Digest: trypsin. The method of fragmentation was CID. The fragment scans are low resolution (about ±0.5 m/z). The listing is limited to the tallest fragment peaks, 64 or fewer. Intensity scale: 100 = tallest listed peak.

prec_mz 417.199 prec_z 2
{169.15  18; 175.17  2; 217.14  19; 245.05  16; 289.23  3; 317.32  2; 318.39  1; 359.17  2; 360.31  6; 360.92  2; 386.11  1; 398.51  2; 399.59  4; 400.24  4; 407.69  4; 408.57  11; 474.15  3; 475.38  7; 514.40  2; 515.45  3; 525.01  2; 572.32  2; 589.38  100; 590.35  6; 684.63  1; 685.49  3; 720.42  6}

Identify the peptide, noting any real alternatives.
* LMNDANR (99%)

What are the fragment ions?
mz,ion
175.17,y1
217.14,a2
245.05,b2
289.23,y2
359.17,b3
360.31,y3
408.57,p-H2O^2
474.15,b4
475.38,y4
589.38,y5
590.35,y5 M+1
720.42,y6

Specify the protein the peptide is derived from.
Uncharacterized protein (A0A8W8M9W7), residues 55 to 61; it is shared, with other genes numbering 1.

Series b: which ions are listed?
b2, b3 and b4.

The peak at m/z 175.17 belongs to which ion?
What appears at m/z 175.17 is y1, namely the last residue (R), charge 1+.